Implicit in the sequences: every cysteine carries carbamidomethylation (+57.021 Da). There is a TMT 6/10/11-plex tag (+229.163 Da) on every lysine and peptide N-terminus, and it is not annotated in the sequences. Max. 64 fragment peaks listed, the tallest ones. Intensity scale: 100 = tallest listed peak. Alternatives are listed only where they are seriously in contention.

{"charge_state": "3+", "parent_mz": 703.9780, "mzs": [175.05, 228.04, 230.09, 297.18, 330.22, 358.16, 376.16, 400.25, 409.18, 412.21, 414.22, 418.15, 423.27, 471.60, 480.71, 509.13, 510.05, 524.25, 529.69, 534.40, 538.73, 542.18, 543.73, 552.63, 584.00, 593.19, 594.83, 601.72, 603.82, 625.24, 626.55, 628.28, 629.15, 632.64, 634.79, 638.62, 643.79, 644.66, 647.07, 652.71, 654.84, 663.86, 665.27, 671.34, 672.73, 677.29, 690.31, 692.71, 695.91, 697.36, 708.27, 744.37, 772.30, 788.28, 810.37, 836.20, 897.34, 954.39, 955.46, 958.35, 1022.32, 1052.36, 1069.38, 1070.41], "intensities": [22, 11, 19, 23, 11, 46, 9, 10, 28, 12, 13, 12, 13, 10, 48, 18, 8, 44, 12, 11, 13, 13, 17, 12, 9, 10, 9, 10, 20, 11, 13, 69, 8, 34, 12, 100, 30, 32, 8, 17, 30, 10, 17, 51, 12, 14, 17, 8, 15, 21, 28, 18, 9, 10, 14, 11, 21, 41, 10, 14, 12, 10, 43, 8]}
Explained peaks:
  175.05 y1 +R
  418.15 y3 +QD
  628.28 y5 +PL
  1052.36 y9
  652.71 y11²⁺ +HD
  358.16 b1 +Q
  529.69 b7²⁺
  601.72 b9²⁺ +GS
  697.36 y6-H3PO4
  810.37 y7-H3PO4
  603.82 y11-H3PO4²⁺
  647.07 y12-H3PO4²⁺
  524.25 b3-H3PO4
  708.27 b5-H3PO4
  788.28 b5-H2O
  423.27 b6-H3PO4²⁺
  480.71 b7-H3PO4²⁺
  509.13 b8-H3PO4²⁺
  692.71 b11-H3PO4²⁺
  330.22 a1
  671.34 precursor-H3PO4³⁺
  629.15 y5 13C
Best hit: QPS[Phospho]PSHDGSLS[Phospho]PLQDR [fairly high, 90%]; QPSPS[Phospho]HDGSLS[Phospho]PLQDR [very low, 10%]
PTMs: phosphorylation on S3 and phosphorylation on S11
Formula: C79[13C]4H135N24[15N]O35P2
Calculated mass: 2108.9132 Da
Share of listed intensity explained: 39%
Protein's organism: Homo sapiens
Measured neutral mass: 2108.912 Da

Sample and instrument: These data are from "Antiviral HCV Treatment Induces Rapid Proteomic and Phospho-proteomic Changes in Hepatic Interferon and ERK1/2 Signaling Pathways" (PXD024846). The sample was taken from Homo sapiens. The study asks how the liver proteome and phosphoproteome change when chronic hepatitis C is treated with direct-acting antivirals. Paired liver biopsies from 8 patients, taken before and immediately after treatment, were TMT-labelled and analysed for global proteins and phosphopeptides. Experimental condition: material: liver biopsy; clinical group: chronic hepatitis C virus infection; treatment: before and after direct-acting antiviral therapy mixed in TMT plex. The spectra were recorded on Orbitrap Fusion. Fragments were measured at unit resolution, so match them within 0.5 m/z.